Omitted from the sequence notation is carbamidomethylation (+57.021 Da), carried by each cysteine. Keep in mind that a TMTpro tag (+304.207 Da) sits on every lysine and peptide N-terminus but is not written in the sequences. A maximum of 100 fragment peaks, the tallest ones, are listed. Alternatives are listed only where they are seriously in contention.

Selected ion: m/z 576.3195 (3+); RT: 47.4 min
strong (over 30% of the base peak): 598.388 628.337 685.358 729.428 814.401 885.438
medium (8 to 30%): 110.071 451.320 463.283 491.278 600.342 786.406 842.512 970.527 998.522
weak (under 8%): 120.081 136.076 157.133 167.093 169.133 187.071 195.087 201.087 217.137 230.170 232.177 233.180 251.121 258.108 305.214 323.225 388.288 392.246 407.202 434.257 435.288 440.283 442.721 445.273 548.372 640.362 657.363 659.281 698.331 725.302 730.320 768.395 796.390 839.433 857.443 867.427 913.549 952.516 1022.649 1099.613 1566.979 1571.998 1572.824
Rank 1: EGHGEAIMFK, probability 99%
PTMs: only the fixed ones; Elemental formula: C65[13C]14H125N15[15N]4O21S; Theoretical neutral mass: 1725.9369 Da; Bonds covered: 9 of 9; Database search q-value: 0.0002; From protein: Protein-arginine deiminase type-2 (Padi2, P20717)
Fragment assignments: y1 451.320 | y2 598.388 | y3 729.428 | y4 842.512 | y5 913.549 | y7 1099.613 | b1 434.257 | b2 491.278 | b3 628.337 | b4 685.358 | b5 814.401 | b6 885.438 | b7 998.522 | b5-H2O 796.390 | b6-H2O 867.427 | a2 463.283 | a3 600.342 | a4 657.363 | a5 786.406 | a6 857.443 | a7 970.527 | GH-CO internal 167.093 | GE internal 187.071 | GH internal 195.087 | EA internal 201.087 | GEA internal 258.108 | Imm-H 110.071 | Imm-F 120.081 | whole tag 305.214

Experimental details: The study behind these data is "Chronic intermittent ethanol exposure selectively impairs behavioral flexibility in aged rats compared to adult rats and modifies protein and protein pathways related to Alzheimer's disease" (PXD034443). Taxonomy: Rattus norvegicus. Experimental condition: material: hippocampus; time: young adult (8 weeks old at start); tmt mix: ethanol gavage and water gavage rats; fraction: 24. Proteins were proteolysed with trypsin. For these measurements the instrument was Q Exactive HF.